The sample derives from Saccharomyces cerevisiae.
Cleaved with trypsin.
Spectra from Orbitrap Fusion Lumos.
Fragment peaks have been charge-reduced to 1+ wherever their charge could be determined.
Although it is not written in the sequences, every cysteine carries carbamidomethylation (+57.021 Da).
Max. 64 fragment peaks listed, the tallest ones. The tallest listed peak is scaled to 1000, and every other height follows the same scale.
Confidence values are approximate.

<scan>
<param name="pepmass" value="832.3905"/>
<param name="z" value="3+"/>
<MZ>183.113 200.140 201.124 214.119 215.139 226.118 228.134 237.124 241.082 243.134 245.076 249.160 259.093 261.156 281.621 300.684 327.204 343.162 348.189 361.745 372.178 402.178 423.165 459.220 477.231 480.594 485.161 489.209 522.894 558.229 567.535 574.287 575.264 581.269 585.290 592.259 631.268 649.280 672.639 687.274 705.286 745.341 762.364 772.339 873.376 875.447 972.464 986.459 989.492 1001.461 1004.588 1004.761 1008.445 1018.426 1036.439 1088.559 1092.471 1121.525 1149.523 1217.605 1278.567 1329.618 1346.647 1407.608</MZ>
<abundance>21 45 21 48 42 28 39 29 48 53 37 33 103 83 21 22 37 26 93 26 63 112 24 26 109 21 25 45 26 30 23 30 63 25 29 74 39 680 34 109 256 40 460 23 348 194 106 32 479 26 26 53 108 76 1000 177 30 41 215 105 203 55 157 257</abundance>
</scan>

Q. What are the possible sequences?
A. TYHSSEPAYIEEVNLIGDESNK
Estimated probability: 99%

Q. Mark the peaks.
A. 261.156 -> y2 | 348.189 -> y3 | 477.231 -> y4 | 592.259 -> y5 | 649.280 -> y6 | 762.364 -> y7 | 875.447 -> y8 | 989.492 -> y9 | 1088.559 -> y10 | 1217.605 -> y11 | 1346.647 -> y12 | 402.178 -> b3 | 489.209 -> b4 | 705.286 -> b6 | 873.376 -> b8 | 1036.439 -> b9 | 1149.523 -> b10 | 575.264 -> b10++ | 1278.567 -> b11 | 1407.608 -> b12 | 459.220 -> y4-H2O | 631.268 -> y6-H2O | 745.341 -> y7-NH3 | 972.464 -> y9-NH3 | 1329.618 -> y12-NH3 | 558.229 -> b5-H2O | 687.274 -> b6-H2O | 1018.426 -> b9-H2O | 1001.461 -> b18-NH3++ | 237.124 -> a2 | 1008.445 -> a9 | 1121.525 -> a10 | 200.140 -> internal-NL-CO | 214.119 -> internal-VN | 215.139 -> internal-IE-CO | 228.134 -> internal-NL | 241.082 -> internal-EE-H2O | 243.134 -> internal-IE | 245.076 -> internal-DE | 259.093 -> internal-EE | 327.204 -> internal-VNL | 343.162 -> internal-EVN | 372.178 -> internal-IEE | 574.287 -> internal-PAYIE

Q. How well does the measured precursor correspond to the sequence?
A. m/z calculated: 832.3906. Resulting error: -0.1 ppm.

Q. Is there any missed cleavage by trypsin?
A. None were missed.

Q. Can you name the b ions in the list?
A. b3, b4, b6, b8, b9, b10, b11 and b12.